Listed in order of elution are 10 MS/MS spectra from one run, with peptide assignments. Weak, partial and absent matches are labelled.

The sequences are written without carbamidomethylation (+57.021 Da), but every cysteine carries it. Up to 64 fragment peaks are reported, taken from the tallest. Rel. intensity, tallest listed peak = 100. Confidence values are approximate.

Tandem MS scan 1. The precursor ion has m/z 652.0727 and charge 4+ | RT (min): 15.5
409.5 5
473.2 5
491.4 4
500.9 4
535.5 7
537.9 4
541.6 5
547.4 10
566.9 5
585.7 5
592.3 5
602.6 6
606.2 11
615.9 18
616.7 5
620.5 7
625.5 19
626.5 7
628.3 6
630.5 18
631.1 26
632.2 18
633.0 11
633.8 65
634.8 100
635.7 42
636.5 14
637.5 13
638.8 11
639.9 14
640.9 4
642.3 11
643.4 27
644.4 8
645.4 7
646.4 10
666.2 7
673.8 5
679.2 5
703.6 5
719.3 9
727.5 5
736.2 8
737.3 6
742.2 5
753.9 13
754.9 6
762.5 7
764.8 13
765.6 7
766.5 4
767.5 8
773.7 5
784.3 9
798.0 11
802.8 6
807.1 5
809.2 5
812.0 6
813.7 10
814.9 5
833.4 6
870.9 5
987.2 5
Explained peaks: no assignments
Candidate: no confident match
Neutral mass: 2604.262 Da

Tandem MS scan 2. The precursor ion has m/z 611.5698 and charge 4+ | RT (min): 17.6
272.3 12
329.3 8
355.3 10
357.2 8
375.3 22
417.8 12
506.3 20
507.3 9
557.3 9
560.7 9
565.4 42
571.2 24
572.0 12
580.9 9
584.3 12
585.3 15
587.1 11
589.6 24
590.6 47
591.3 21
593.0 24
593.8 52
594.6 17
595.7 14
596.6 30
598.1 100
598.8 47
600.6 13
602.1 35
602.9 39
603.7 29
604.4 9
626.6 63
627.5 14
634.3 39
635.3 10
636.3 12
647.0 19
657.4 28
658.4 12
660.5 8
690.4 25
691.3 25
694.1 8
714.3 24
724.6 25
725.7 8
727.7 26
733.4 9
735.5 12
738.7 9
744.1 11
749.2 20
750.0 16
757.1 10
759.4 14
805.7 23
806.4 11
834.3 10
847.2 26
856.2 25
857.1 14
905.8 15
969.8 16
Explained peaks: 375.3 (y_3); 506.3 (y_4); 507.3 (y_4 M+1); 596.6 (y_10²⁺); 626.6 (b_12²⁺); 634.3 (y_5); 635.3 (y_5 M+1); 660.5 (y_11²⁺); 733.4 (y_6); 749.2 (b_14²⁺); 805.7 (b_15²⁺); 834.3 (y_7); 856.2 (b_16²⁺); 905.8 (b_17²⁺); 969.8 (b_18²⁺)
Candidate: AVIKGETATRPQDEITVQMAER
Posterior probability: 95%
Could also be: none
Mods: none
Calculated mass: 2442.2537 Da
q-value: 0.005
Neutral mass: 2442.250 Da

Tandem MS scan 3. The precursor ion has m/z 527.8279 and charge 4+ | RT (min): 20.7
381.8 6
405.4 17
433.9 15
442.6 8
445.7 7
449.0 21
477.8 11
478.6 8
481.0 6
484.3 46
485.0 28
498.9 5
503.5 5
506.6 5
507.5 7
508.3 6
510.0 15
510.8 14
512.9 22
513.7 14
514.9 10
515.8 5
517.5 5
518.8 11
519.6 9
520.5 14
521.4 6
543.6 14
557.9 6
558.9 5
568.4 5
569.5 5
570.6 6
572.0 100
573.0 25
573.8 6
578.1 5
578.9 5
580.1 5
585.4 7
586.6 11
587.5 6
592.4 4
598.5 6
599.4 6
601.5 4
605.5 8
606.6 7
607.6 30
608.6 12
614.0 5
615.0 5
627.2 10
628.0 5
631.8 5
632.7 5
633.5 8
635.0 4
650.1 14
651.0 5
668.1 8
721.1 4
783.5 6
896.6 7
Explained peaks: 449.0 (b_8²⁺); 512.9 (b_9²⁺); 599.4 (b_5); 896.6 (b_8)
Candidate: KPFLLLAIKSLTPHFARR
Posterior probability: 30%
Could also be: none
Neutral mass: 2107.282 Da

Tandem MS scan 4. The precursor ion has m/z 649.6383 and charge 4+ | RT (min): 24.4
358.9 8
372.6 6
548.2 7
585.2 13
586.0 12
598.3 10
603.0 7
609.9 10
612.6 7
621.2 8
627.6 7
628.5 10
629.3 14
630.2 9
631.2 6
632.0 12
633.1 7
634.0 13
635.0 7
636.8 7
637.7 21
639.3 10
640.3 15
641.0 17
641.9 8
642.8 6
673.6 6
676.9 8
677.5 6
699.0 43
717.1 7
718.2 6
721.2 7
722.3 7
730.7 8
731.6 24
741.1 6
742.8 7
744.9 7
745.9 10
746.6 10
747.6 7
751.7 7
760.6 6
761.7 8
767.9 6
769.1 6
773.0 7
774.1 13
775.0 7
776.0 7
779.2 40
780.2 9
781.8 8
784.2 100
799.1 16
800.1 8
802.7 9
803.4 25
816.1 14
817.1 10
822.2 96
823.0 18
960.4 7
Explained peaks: no assignments
Candidate: none found
Neutral mass: 2594.524 Da

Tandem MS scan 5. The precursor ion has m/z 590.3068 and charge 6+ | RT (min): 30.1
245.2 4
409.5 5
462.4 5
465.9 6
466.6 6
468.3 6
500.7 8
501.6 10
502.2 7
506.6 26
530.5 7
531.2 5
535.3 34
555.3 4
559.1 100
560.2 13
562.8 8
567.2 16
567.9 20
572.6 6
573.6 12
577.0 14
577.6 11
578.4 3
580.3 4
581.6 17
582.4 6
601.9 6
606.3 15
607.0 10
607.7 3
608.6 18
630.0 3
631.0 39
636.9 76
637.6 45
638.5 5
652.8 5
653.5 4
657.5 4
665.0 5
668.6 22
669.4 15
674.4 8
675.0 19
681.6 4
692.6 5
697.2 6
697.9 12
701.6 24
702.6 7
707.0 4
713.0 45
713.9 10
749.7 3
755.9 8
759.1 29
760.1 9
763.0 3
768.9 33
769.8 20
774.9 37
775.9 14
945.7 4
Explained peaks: 500.7 (b_8²⁺); 501.6 (y_9²⁺); 559.1 (y_10²⁺); 567.2 (y_5); 608.6 (y_11²⁺); 636.9 (b_17³⁺ or y_12²⁺); 701.6 (y_13²⁺); 713.0 (b_19³⁺); 755.9 (b_20³⁺); 759.1 (y_14²⁺); 774.9 (b_21³⁺)
Candidate: NHSHLWKPLLHEVATGSLDEGVDALSYLAHAR
Posterior probability: 90%
Could also be: none
Mods: none
Calculated mass: 3535.7960 Da
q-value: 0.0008
Neutral mass: 3535.797 Da

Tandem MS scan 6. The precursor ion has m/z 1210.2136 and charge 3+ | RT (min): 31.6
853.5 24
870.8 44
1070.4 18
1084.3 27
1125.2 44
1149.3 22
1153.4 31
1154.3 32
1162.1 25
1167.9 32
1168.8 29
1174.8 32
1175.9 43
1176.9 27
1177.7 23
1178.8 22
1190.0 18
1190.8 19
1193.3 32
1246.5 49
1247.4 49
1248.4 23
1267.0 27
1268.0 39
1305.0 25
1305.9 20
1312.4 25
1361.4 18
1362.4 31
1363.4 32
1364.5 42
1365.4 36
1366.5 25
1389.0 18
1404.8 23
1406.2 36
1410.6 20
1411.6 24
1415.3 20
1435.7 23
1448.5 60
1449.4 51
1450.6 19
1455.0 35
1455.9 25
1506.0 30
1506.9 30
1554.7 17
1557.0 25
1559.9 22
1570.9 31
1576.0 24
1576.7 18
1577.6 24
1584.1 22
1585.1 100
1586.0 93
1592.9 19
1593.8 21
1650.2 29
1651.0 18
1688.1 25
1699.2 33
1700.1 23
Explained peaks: 853.5 (y_7 or b_18²⁺); 1084.3 (y_19²⁺); 1125.2 (y_31³⁺); 1149.3 (b_13); 1167.9 (y_33³⁺); 1175.9 (y_21²⁺); 1305.0 (y_23²⁺); 1362.4 (y_24²⁺); 1389.0 (b_28²⁺); 1448.5 (y_26²⁺); 1506.0 (y_27²⁺); 1585.1 (y_29²⁺); 1592.9 (b_31²⁺)
Candidate: AGGAGFGTDGDDQEAINEAISVKQEVTDMNYPSNK
Posterior probability: 90%
Could also be: none
Mods: none
Calculated mass: 3627.6271 Da
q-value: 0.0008
Neutral mass: 3627.619 Da

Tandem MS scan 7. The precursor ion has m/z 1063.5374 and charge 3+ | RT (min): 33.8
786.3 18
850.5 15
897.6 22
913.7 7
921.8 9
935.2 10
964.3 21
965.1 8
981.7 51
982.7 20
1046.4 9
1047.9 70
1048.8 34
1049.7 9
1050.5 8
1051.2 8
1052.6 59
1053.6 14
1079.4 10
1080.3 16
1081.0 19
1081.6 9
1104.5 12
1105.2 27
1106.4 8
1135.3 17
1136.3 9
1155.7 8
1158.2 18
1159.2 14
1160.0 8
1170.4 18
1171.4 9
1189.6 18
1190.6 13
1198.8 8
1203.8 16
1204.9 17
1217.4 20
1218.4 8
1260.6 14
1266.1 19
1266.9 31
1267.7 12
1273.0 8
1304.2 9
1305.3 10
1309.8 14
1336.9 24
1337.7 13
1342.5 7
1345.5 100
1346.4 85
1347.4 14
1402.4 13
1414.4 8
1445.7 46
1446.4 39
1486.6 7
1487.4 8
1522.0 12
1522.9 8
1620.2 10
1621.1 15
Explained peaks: 850.5 (y_9); 913.7 (y_17²⁺); 935.2 (y_26³⁺); 981.7 (y_10); 982.7 (y_10 M+1); 1052.6 (y_11); 1053.6 (y_11 M+1); 1104.5 (b_19²⁺); 1170.4 (b_20²⁺); 1189.6 (y_12); 1190.6 (y_12 M+1); 1198.8 (b_21²⁺); 1203.8 (y_22²⁺); 1260.6 (y_13); 1345.5 (y_25²⁺); 1445.7 (y_27²⁺); 1486.6 (b_27²⁺); 1522.0 (b_28²⁺)
Candidate: WLSLPGETRPLILCEYAHAMGNSLGGFAK
Posterior probability: 90%
Could also be: none
Mods: only the fixed ones
Calculated mass: 3187.5947 Da
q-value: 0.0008
Neutral mass: 3187.590 Da

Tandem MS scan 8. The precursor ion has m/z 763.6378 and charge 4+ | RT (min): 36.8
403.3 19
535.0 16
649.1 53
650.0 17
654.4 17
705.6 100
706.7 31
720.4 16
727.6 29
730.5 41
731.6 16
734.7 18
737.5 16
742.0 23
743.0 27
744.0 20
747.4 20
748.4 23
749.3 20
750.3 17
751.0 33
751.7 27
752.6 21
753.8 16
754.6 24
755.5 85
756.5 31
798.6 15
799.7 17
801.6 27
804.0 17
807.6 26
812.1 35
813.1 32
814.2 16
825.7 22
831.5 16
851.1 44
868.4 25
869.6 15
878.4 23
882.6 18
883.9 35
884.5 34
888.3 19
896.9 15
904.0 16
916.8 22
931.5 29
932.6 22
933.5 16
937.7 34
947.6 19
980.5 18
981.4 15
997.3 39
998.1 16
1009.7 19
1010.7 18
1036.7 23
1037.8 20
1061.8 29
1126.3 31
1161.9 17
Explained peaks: no assignments
Candidate: no confident match
Neutral mass: 3050.522 Da

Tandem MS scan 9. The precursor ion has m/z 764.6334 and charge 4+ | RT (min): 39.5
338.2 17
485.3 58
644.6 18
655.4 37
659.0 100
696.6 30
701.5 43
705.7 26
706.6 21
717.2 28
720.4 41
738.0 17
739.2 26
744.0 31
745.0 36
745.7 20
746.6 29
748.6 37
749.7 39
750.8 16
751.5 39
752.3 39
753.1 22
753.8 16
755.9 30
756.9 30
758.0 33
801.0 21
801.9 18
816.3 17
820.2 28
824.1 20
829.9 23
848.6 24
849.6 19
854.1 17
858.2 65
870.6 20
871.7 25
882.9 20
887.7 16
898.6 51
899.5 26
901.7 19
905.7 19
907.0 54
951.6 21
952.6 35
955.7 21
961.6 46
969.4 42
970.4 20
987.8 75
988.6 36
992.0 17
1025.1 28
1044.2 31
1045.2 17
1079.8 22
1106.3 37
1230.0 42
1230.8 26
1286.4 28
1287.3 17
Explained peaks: 338.2 (y_2); 485.3 (y_3); 655.4 (y_5); 659.0 (b_17³⁺); 696.6 (b_18³⁺ or b_6-H2O); 701.5 (b_12²⁺); 720.4 (b_19³⁺); 758.0 (b_13²⁺); 858.2 (b_23³⁺); 898.6 (y_7); 899.5 (y_7 M+1); 907.0 (b_24³⁺); 969.4 (y_8); 970.4 (y_8 M+1); 987.8 (b_17²⁺); 1044.2 (b_18²⁺); 1079.8 (b_19²⁺); 1230.0 (b_22²⁺); 1286.4 (b_23²⁺)
Candidate: NHIHVLEENMALLMEQAIANEGLFYR
Posterior probability: 99%
Could also be: none
Mods: none
Calculated mass: 3054.5055 Da
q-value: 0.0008
Neutral mass: 3054.504 Da

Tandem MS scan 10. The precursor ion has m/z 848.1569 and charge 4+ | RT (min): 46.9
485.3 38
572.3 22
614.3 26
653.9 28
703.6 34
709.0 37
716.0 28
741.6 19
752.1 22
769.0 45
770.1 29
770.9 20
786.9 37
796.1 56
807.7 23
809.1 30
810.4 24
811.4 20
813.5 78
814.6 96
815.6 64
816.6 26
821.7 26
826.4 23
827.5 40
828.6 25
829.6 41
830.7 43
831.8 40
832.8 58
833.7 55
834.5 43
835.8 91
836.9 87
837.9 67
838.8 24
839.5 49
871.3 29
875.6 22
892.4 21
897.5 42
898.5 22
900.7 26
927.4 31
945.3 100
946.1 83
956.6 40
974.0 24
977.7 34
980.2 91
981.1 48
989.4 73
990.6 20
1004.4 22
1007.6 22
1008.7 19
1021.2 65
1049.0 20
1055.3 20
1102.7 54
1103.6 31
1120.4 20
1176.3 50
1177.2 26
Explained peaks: no assignments
Candidate: no confident match
Neutral mass: 3388.598 Da

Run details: The study makes linker histone H1.2 carrying ubiquitin at defined lysines (K17, K64, K206) by click chemistry. It maps the ubiquitin-dependent interactome in HEK 293T lysate by affinity purification-MS and checks the products by intact-mass and peptide MS. The one deposited run is an intact-mass measurement on a micrOTOF II. Experimental condition: method: intact protein mass, micrOTOF II ESI-TOF. Digest: trypsin. Fragmentation = CID. MS2 resolution: low (0.5 m/z tolerance).